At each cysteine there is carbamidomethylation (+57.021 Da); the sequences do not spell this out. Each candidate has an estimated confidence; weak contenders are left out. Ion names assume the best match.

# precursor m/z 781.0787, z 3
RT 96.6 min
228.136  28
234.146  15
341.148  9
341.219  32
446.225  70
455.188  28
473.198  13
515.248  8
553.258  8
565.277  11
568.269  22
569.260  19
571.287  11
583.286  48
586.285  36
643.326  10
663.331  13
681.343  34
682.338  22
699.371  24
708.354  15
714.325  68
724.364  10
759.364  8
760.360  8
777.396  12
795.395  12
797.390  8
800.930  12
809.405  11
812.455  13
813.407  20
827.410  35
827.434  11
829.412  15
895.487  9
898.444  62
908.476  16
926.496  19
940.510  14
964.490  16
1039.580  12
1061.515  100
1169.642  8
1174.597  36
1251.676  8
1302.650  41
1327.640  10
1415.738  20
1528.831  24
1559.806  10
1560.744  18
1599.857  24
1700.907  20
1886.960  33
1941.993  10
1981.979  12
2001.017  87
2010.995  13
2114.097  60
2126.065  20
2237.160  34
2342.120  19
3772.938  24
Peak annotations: y9 (1061.515); y18 (2001.017); y4 (446.225); y6 (714.325); y8 (898.444); y19 (2114.097); y5 (583.286); y11 (1302.650); y10 (1174.597); y7 (827.410); y17 (1886.960); b3 (341.219); b2 (228.136); y13 (1528.831); y14 (1599.857); y12-H2O²⁺ (699.371); b8 (813.407); y12 (1415.738); y15 (1700.907); b9 (926.496); y2 (234.146); b8-H2O (795.395); b10 (1039.580); y5-H2O (565.277); y7-H2O (809.405); b7-H2O (724.364); b5-NH3 (553.258)
First choice: NLINDATALLQLYAIMHPDSK [99%]
Mods: none
Formula: C104H169N27O32S
Calculated monoisotopic mass: 2340.2148 Da
Error: -0.2 ppm
Matched intensity: 62%
Backbone bonds with an ion: 16 of 20
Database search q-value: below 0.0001
Source protein: Mitochondrial ribosomal protein s22 (B2ZF76)
Precursor neutral mass: 2340.214 Da
Stretches of unproven order: N1-L2, D5-A6, P18-D19, S20-K21

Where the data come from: The sample originates from Adineta vaga. Experimental condition: material: whole animal soluble protein extract. The proteins were cleaved with trypsin. The spectra were recorded on timsTOF Pro.